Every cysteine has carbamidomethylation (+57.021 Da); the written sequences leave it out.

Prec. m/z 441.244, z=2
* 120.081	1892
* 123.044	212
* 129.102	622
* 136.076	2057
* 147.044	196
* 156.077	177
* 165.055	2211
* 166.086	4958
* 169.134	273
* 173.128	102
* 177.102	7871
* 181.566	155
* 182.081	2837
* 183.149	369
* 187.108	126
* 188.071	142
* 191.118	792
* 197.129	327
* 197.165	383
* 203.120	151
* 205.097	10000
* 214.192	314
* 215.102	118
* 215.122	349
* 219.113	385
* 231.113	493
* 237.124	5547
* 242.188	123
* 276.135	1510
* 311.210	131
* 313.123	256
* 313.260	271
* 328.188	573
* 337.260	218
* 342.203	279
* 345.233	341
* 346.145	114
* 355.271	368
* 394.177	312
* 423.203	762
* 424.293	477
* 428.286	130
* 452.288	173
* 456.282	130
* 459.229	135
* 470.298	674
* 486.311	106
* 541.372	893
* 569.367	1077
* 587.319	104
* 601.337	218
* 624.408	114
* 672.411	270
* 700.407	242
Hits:
1) KILDVMY, probability 0.98
Mods: none
Elemental formula: C41H68N8O11S
Bonds covered: 5 of 6
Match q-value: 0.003
Species: Homo sapiens
Precursor neutral mass: 880.473 Da
Peak annotations: y1 (182.081), Imm-Y (136.076), b5 (569.367), a5 (541.372), b4 (470.298), b3 (355.271), a2 (214.192), a6 (672.411), y2 (313.123), b6 (700.407), b3-H2O (337.260), b4-H2O (452.288), b2 (242.188)

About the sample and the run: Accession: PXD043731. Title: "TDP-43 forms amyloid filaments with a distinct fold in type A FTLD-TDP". Sample species: Homo sapiens. Cleavage enzyme: chymotrypsin. Setup: Orbitrap Eclipse, HCD.